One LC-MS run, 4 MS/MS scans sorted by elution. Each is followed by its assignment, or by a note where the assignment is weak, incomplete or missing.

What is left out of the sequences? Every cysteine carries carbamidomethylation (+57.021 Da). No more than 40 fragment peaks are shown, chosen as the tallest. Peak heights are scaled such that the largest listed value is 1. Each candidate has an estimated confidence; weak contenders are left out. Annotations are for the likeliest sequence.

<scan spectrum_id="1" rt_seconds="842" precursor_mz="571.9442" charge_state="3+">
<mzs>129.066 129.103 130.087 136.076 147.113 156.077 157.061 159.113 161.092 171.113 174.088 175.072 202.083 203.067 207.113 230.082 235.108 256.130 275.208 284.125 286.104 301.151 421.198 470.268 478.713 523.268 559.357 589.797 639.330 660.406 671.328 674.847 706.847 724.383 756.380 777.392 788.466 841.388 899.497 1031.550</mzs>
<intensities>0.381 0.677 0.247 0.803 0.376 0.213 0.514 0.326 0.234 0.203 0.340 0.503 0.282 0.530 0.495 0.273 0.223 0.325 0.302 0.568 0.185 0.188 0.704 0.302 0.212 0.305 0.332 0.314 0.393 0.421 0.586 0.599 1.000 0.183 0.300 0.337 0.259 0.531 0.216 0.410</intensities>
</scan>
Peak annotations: y1 = 147.113, y2 = 275.208, y5 = 559.357, y6 = 660.406, y7 = 788.466, y9 = 1031.550, y10 2+ = 589.797, y11 2+ = 671.328, y12 2+ = 706.847, y13 2+ = 756.380, b2 = 203.067, y1-H2O = 129.103, y1-NH3 = 130.087, y8-NH3 = 899.497, y11-CH4SO 2+ = 639.330, y12-CH4SO 2+ = 674.847, y13-CH4SO 2+ = 724.383, b3-H2O = 284.125, a2 = 175.072, VA internal = 171.113, AY-CO internal = 207.113, AY internal = 235.108, imm Y = 136.076
Interpretation: N(+0.98)SVAYM(+15.99)DQQTGNLKK - 0.95
Molecular formula: C71H116N20O27S
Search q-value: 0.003
Protein match: Collagen alpha-1(I) chain (COL1A1, P02452)
Species: Homo sapiens

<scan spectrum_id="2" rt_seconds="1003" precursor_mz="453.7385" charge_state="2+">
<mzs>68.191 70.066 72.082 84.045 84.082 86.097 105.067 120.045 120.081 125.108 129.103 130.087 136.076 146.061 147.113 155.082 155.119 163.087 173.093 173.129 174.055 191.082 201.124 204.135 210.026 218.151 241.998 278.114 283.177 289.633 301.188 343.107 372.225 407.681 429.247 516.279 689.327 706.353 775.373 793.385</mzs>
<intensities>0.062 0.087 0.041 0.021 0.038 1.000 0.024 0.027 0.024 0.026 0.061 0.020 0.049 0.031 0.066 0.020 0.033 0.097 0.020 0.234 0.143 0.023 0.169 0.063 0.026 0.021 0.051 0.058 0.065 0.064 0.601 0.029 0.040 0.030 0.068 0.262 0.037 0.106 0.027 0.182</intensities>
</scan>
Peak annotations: y1 = 147.113, y2 = 204.135, y3 = 301.188, y4 = 372.225, y5 = 429.247, y6 = 516.279, y7 = 706.353, y8 = 793.385, b2 = 201.124, y1-H2O = 129.103, y1-NH3 = 130.087, y3-H2O = 283.177, y7-NH3 = 689.327, y8-H2O = 775.373, a2 = 173.129, PG internal = 155.082, SW(+3.99) internal = 278.114, imm P = 70.066, imm K-NH3 = 84.082, imm L/I = 86.097
Interpretation: LSW(+3.99)SGAPGK - 0.90
Molecular formula: C40H63N11O13
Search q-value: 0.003
Protein match: Collagen alpha-1(XII) chain (COL12A1, Q99715)
Species: Homo sapiens

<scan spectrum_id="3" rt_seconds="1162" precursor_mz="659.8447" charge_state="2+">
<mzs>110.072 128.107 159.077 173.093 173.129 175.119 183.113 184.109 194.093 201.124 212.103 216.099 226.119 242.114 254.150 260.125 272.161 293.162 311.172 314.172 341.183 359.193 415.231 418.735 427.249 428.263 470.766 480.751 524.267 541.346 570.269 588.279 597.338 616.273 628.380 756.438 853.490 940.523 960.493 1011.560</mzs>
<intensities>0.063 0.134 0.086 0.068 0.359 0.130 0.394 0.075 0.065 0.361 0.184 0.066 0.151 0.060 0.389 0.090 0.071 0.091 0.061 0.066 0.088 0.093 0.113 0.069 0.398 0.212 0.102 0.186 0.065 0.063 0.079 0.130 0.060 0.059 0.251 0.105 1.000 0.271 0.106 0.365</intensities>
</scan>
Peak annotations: y1 = 175.119, y8 = 960.493, y8 2+ = 480.751, y9 2+ = 524.267, b2 = 201.124, b3 = 272.161, b4 = 359.193, b2-H2O = 183.113, b3-H2O = 254.150, b4-H2O = 341.183, a2 = 173.129, TAS-H2O internal = 242.114, TAS internal = 260.125
Interpretation: VTASP(+15.99)QSLCALR - 0.35 or other - 0.65

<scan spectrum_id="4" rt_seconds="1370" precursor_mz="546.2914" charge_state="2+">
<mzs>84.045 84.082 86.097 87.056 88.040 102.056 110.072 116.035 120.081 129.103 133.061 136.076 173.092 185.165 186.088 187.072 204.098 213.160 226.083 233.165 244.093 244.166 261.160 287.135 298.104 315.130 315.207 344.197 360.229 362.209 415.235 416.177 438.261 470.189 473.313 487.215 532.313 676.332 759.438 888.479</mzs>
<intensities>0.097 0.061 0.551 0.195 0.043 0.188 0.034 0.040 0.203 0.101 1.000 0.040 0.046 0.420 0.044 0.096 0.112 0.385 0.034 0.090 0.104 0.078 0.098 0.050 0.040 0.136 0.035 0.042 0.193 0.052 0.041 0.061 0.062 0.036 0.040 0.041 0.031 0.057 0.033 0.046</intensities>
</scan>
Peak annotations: y1 = 133.061, y2 = 204.098, b2 = 213.160, b3 = 360.229, b4 = 473.313, b7 = 759.438, b8 = 888.479, y1-NH3 = 116.035, y2-H2O = 186.088, y2-NH3 = 187.072, y3-H2O = 315.130, a2 = 185.165, TA internal = 173.092, NE-H2O internal = 226.083, IF-CO internal = 233.165, NE internal = 244.093, IF internal = 261.160, TAN internal = 287.135, FIT-H2O internal = 344.197, FIT internal = 362.209, TANE internal = 416.177, imm E-H2O = 84.045, imm L/I = 86.097, imm N = 87.056, imm E = 102.056, imm F = 120.081
Interpretation: VIFITANEAN - 0.99
Molecular formula: C49H78N12O16
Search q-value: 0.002
Protein match: Alpha-2-macroglobulin (A2M, Q7SIH1)
Species: Bos taurus

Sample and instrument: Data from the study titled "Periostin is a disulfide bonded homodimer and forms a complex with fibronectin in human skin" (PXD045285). The specimen is from Homo sapiens. Conditions of this sample: material: pulmonary fibroblasts; fraction: gel band 2; extract: silver-stained gel band, in-gel tryptic digest. The digesting enzyme was trypsin. Fragmentation: HCD; instrument: Orbitrap Eclipse.